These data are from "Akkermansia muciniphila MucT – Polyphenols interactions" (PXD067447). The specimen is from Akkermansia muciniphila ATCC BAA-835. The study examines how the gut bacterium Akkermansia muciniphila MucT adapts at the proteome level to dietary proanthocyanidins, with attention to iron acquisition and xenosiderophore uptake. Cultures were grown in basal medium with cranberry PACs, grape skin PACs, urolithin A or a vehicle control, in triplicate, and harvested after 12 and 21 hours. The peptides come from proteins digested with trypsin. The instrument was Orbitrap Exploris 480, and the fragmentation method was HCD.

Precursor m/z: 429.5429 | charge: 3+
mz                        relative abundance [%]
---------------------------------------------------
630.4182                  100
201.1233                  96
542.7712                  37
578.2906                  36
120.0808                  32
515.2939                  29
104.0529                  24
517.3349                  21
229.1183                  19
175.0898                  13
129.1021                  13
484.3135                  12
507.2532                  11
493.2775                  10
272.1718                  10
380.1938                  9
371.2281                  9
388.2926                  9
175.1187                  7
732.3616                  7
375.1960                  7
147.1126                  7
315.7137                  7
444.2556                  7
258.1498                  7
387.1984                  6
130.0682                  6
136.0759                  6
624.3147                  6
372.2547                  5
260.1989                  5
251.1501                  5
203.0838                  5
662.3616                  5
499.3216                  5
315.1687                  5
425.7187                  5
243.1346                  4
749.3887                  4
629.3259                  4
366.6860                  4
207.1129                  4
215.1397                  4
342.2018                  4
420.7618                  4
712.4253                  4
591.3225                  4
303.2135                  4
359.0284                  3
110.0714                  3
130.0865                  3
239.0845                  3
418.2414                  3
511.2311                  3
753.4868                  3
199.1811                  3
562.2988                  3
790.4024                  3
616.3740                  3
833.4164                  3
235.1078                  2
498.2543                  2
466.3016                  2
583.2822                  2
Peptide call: MAAYTPC[+71.0371]FRR
P(correct): 70%
Fragment assignments:
104.0529,Imm-M
120.0808,Imm-F
136.0759,Imm-Y
175.0898,a2+
175.1187,y1+
203.0838,b2+
366.6860,y5-NH3++
375.1960,y5++
425.7187,y6++
498.2543,y7-H2O++
507.2532,y7++
542.7712,y8++
578.2906,y9++
732.3616,y5-NH3+
749.3887,y5+
833.4164,y6-NH3+